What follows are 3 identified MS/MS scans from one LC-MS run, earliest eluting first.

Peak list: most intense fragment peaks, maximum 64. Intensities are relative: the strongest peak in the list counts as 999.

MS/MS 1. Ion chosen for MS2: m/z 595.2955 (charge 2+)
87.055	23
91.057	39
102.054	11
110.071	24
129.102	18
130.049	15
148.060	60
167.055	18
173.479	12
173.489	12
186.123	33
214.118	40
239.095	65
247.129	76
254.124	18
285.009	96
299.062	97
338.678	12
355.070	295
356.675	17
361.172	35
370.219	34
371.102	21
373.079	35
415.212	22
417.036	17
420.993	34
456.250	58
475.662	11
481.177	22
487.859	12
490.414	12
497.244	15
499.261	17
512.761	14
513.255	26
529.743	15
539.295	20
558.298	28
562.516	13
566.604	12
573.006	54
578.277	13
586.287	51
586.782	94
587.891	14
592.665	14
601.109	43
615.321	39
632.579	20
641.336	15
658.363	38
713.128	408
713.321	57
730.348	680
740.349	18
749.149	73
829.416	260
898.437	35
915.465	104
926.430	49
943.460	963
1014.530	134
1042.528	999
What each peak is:
148.06,y1
247.13,y2
361.17,y3
370.22,b3
558.30,b5
615.32,b6
730.35,b7
829.42,b8
415.21,b8^2
943.46,b9
1042.53,b10
130.05,y1-H2O
254.12,b2-NH3
713.32,b7-NH3
356.68,b7-H2O^2
926.43,b9-NH3
512.76,b10-H2O^2
513.26,b10-NH3^2
915.47,a9
1014.53,a10
586.29,precursor-H2O^2
586.78,precursor-NH3^2
186.12,int(NV-CO)
214.12,int(NV)
87.06,imm N
102.05,imm E
Best match: RNVSTGDVNVE
Match confidence: fairly confident, 95%
Molecular formula: C47H80N16O20; Residues the ladder does not order: R1-V3, S4-T5

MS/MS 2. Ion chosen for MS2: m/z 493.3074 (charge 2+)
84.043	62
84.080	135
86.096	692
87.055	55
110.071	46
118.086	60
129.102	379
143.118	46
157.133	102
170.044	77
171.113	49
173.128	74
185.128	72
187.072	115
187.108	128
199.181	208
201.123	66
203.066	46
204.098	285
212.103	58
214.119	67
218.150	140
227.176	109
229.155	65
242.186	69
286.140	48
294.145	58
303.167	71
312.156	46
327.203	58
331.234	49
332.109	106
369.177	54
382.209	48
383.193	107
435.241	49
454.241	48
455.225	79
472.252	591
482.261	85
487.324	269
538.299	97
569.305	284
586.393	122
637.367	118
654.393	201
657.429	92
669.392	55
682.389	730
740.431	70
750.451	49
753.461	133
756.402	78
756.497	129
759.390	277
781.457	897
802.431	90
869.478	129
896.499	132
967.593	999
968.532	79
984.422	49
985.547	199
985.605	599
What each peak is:
218.15,y2
331.23,y3
487.32,y5
586.39,y6
657.43,y7
756.50,y8
201.12,y2-NH3
212.10,b2-H2O
312.16,b3-NH3
382.21,b4-H2O
383.19,b4-NH3
482.26,b5-NH3
538.30,b6-H2O
637.37,b7-H2O
750.45,b8-H2O
985.61,precursor
327.20,int(VAVG)
84.04,imm Q-NH3
84.08,imm K-NH3
86.10,imm L/I
Best match: QTVAVGVIKA
Match confidence: confident, 99%
Molecular formula: C44H80N12O13; Residues the ladder does not order: Q1-T2, G6-V7, K9-A10

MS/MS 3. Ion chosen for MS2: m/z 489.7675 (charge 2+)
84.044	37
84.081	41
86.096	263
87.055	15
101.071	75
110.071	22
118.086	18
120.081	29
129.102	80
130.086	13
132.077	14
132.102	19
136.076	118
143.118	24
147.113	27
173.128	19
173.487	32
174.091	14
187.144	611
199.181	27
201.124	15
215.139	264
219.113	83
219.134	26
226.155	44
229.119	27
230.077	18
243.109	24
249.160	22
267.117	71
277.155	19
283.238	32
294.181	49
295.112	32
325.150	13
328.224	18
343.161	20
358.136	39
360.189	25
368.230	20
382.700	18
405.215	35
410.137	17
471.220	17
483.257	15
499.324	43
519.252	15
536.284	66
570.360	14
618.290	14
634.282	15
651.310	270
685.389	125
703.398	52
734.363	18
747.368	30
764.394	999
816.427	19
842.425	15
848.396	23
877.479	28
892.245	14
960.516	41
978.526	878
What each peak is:
147.11,y1
294.18,y2
536.28,y4
651.31,y5
764.39,y6
382.70,y6^2
877.48,y7
215.14,b2
328.22,b3
129.10,y1-H2O
130.09,y1-NH3
277.16,y2-NH3
405.22,y3-NH3
519.25,y4-NH3
634.28,y5-NH3
747.37,y6-NH3
187.14,a2
978.53,precursor
201.12,int(ID-CO)
229.12,int(ID)
230.08,int(DN)
243.11,int(NQ)
343.16,int(IDN)
358.14,int(DNQ)
471.22,int(IDNQ)
84.04,imm Q-NH3
84.08,imm K-NH3
86.10,imm L/I
87.06,imm N
101.07,imm Q
120.08,imm F
Best match: TLIDNQFK
Match confidence: fairly confident, 95%
Molecular formula: C44H71N11O14; Residues the ladder does not order: N5-Q6
Likely interfering peptide: YMDAPKAAL, 2+, precursor 490.25. Ions: y1 132.10, b2 295.11, b3 410.14, y5 499.32, y6 570.36, y7 685.39, y8 816.43, b8 848.40

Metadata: The specimen is from Homo sapiens. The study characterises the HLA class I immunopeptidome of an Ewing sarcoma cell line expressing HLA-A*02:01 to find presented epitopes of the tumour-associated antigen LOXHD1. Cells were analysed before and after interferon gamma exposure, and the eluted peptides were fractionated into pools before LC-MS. Take into account that no protease digestion was applied to these peptides. Instrument of acquisition: Orbitrap Fusion.